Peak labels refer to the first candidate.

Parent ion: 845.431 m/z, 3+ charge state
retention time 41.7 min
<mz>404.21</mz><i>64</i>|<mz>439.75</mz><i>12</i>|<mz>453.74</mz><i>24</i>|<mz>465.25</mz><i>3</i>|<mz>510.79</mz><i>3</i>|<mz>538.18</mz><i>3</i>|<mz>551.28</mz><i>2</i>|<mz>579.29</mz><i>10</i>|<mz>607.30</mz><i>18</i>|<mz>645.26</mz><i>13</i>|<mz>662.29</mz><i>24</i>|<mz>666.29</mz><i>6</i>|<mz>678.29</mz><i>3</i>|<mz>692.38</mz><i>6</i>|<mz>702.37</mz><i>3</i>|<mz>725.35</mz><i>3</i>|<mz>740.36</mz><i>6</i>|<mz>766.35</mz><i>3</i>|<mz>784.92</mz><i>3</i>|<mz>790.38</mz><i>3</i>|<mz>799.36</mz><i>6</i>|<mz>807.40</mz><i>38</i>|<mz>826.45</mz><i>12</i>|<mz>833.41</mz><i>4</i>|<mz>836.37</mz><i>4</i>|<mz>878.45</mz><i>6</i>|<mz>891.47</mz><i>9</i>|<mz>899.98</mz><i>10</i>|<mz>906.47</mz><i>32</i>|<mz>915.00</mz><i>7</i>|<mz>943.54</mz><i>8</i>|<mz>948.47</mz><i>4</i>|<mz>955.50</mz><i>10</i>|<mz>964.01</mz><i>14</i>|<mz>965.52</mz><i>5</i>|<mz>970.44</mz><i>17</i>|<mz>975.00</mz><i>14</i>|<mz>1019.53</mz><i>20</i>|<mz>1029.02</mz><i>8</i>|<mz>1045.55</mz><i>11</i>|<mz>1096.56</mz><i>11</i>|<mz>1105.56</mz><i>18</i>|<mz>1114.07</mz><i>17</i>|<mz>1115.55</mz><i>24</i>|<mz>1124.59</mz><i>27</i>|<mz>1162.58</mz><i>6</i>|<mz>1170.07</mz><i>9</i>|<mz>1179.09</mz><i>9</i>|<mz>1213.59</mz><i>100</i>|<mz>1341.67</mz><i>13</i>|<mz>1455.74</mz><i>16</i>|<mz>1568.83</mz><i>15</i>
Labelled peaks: 702.37 -> y6, 833.41 -> y7, 1213.59 -> y10, 607.30 -> y10²⁺, 1341.67 -> y11, 1455.74 -> y12, 1568.83 -> y13, 784.92 -> y13²⁺, 915.00 -> y15²⁺, 1045.55 -> y17²⁺, 1124.59 -> y19²⁺, 906.47 -> y15-NH3²⁺, 836.37 -> b8-NH3, 948.47 -> b9-H2O
Proposed peptide: ASQGTFNFILNKPPWMVETEPK
Confidence: strong
Other possibilities: none in contention
Modified residues: none
Formula: C117H176N28O33S
Backbone bonds with an ion: 9 of 21

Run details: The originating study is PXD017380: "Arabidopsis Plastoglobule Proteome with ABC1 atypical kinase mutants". Source organism: Arabidopsis thaliana. Conditions of this sample: strain: Col-0; time: 2.5 weeks growth; medium: soil, 16 hour photoperiod. Digestion: trypsin. The instrument used was Q Exactive.